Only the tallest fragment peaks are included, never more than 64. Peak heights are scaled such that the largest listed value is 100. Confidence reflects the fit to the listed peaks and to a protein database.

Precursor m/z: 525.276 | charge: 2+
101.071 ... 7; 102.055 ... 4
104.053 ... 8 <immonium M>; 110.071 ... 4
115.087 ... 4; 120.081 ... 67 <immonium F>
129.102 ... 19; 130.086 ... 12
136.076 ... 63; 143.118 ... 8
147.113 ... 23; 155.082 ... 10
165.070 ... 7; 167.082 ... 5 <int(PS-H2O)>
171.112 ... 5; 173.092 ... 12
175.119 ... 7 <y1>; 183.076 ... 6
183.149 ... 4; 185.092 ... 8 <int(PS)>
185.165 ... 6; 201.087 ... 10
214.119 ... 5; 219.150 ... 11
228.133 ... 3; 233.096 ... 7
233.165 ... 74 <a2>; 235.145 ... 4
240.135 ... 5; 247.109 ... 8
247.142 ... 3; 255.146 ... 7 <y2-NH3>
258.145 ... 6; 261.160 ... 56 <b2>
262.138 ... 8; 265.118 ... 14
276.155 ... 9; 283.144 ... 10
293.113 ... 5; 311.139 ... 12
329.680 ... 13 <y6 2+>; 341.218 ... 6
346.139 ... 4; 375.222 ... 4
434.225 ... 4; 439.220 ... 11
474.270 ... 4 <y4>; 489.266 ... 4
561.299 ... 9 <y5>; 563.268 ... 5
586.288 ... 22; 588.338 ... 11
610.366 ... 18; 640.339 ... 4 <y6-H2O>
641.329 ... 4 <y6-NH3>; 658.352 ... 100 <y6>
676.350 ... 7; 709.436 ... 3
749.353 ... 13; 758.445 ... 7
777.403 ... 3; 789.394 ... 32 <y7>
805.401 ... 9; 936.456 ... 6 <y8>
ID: IFMPSTTPR [99%]
Chemical formula: C47H76N12O13S
Theoretical neutral mass: 1048.5376 Da
Cleavages seen: 6 of 8
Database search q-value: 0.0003
Protein match: L-threonine dehydratase biosynthetic IlvA (ilvA, P37946)
Species: Bacillus subtilis
Precursor neutral mass: 1048.537 Da
Residues the ladder does not order: T6-P8

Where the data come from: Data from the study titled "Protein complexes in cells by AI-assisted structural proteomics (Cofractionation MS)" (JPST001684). The sample was sourced from Bacillus subtilis subsp. subtilis str. 168. The sample: strain: 168. The proteins underwent trypsin digestion. Measurements were performed with Q Exactive as the instrument.